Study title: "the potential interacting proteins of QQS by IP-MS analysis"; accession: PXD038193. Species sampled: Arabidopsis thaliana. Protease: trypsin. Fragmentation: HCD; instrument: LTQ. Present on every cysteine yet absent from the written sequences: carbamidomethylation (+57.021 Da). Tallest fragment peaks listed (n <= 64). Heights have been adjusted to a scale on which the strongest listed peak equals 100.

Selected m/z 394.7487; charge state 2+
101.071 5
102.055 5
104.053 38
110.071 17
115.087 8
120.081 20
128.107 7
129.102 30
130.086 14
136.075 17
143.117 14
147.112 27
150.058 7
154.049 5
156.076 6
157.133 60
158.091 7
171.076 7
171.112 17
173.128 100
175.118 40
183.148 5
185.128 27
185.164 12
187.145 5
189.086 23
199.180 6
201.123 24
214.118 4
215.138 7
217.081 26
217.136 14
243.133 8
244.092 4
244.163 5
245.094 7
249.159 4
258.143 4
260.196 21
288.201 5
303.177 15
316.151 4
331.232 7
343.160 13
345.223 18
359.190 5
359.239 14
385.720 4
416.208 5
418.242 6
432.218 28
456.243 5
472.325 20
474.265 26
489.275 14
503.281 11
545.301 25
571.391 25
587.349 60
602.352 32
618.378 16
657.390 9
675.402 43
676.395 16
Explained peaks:
y1 147.112
y2 260.196
y3 331.232
y6 618.378
y7 675.402
b2 171.112
b3 258.143
y1-H2O 129.102
y1-NH3 130.086
y7-H2O 657.390
a2 143.117
Ranked matches: {"LGSSLALK": "very high, 99%"}
Monoisotopic mass: 787.4804 Da
Precursor mass error: +3.2 ppm
Cleavages seen: 6 of 7
Taxon: Arabidopsis thaliana
Order taken from the database: S4-L5